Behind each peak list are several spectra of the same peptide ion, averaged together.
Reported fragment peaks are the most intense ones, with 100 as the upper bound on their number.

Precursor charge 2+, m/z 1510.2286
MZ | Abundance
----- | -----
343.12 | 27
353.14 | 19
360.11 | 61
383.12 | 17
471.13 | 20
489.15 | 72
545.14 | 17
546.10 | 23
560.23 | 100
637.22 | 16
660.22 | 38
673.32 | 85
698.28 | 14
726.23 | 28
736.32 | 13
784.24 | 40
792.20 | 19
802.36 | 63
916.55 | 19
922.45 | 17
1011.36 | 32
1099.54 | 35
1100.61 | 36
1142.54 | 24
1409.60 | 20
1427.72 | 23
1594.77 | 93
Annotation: 360.11 y3 +NVK, 489.15 y4 +E, 560.23 y5 +A, 673.32 y6 +L, 802.36 y7 +E, 546.10 b5, 660.22 b6 +N, 1142.54 b11, 343.12 y3-NH3, 471.13 y4-H2O, 1011.36 b10-NH3, 1409.60 b14-NH3
Top hit: LM(ox)NGNNTGPINLGNPGEFTM(ox)LELAENVK - good
Monoisotopic mass: 3018.4427 Da; Backbone bonds with an ion: 8 of 27

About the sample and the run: The sample is from Zea mays. Fragmentation method: HCD. Fragments were measured at unit resolution, so match them within 0.5 m/z.